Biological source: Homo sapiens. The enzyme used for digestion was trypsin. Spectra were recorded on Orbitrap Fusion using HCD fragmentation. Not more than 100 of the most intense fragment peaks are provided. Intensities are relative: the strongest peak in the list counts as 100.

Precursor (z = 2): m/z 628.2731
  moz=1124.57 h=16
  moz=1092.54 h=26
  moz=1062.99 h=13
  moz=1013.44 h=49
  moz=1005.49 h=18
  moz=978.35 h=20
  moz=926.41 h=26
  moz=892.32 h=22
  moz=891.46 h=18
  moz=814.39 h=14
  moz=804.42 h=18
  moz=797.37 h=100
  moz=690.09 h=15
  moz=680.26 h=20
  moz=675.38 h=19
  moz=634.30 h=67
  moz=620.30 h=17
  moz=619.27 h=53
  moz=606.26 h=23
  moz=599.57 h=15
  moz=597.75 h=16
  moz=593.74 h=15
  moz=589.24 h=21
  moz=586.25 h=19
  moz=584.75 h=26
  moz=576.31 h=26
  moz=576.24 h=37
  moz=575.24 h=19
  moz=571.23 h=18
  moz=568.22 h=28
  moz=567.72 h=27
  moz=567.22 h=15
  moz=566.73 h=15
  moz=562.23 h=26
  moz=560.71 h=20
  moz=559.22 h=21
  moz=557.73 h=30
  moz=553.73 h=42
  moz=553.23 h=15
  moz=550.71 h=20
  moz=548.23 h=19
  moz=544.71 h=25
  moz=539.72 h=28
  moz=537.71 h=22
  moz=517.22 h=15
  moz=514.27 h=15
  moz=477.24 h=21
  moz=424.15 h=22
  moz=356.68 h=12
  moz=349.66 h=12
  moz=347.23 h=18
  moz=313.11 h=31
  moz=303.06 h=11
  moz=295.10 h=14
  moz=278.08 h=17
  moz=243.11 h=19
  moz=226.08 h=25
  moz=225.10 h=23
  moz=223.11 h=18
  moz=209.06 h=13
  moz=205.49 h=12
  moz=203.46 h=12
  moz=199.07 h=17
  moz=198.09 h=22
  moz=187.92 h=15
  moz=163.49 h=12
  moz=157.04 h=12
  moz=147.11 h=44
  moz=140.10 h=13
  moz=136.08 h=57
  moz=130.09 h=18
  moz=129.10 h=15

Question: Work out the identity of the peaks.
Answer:
mz,ion
147.11,y1 +K
347.23,y3 +SI
634.30,y6 +GDD
797.37,y7 +Y
926.41,y8 +E
1013.44,y9 +S
243.11,b2 +QN
129.10,y1-18
130.09,y1-17
225.10,b2-18
226.08,b2-17
313.11,b3-17
978.35,b9-18
619.27,p-18^2
136.08,Imm-Y

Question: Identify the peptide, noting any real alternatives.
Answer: QNSEYGDDSIK
Assignment confidence: 0.99

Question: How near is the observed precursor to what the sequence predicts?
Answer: Theoretical m/z = 628.2755, thus error = -3.8 ppm.

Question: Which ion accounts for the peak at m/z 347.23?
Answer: It is y3 at m/z 347.23: the last 3 residues (SIK), charge 1+.

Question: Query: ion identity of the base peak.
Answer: The ion at m/z 797.37 is y7, corresponding to the last 7 residues (YGDDSIK), charge 1+.

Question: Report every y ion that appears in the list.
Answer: y1, y3, y6, y7, y8 and y9.